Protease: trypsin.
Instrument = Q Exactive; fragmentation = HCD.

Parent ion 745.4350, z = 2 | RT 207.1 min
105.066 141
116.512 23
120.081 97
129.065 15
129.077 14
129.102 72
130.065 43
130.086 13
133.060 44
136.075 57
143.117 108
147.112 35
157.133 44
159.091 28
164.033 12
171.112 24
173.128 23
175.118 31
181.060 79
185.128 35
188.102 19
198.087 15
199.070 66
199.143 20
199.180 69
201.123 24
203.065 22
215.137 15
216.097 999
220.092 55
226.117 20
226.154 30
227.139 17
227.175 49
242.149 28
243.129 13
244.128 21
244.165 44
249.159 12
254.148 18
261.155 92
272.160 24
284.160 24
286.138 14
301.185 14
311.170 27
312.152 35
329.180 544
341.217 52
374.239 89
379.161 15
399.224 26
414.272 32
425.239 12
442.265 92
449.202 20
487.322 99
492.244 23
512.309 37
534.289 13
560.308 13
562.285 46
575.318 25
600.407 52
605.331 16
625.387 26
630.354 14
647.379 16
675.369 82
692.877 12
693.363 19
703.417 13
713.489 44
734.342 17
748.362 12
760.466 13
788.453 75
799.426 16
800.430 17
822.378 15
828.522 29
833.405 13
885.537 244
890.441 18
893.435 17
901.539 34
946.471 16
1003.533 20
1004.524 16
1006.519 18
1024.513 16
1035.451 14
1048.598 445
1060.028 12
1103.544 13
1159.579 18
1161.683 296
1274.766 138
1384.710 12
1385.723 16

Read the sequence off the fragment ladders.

Since the precursor at m/z 745.4350 has charge 2+, its neutral mass is 1488.855 Da.

The y ions, taken from the C-terminus, build up from water plus a proton (19.018):
y1 147.112: +128.094 = K
y2 261.155: +114.043 = N
y3 374.239: +113.084 = L/I
y4 487.322: +113.083 = L/I
y5 600.407: +113.085 = L/I
y6 713.489: +113.082 = L/I
y7 828.522: +115.033 = D
y8 885.537: +57.015 = G
y9 1048.598: +163.061 = Y
y10 1161.683: +113.085 = L/I
y11 1274.766: +113.083 = L/I
Mass difference, last y ion to MH+: 215.10 = perhaps N + T, or Q + S (order unknown)

Reading from the N-terminal end, the b series starts at a proton (1.007):
b2 216.097: +215.090 = perhaps N + T, or Q + S (order unknown)
b3 329.180: +113.083 = L/I
b4 442.265: +113.085 = L/I
b5 605.331: +163.066 = Y
b ion 1003.533: +398.202 = an unassigned stretch

From these steps alone: {215.090}LLYGDLLLLNK. Leu and Ile weigh the same, so both are written L.

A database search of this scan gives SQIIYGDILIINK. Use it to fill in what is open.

Gap 215.090 -> SQ (215.091)
The peptide's calculated mass is 1488.855 Da.

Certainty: 0.99
Peak labels: 147.112: y1, 261.155: y2, 374.239: y3, 487.322: y4, 600.407: y5, 713.489: y6, 828.522: y7, 885.537: y8, 1048.598: y9, 1161.683: y10, 1274.766: y11, 216.097: b2, 329.180: b3, 442.265: b4, 605.331: b5, 1003.533: b9, 129.102: y1-H2O, 130.086: y1-NH3, 244.128: y2-NH3, 198.087: b2-H2O, 199.070: b2-NH3, 311.170: b3-H2O, 312.152: b3-NH3, 425.239: b4-NH3, 188.102: a2, 301.185: a3, 414.272: a4, 199.180: internal-II-CO, 227.175: internal-II, 242.149: internal-QI, 286.138: internal-GDI, 341.217: internal-IIN, 399.224: internal-GDIL, 449.202: internal-IYGD, 136.075: immonium Y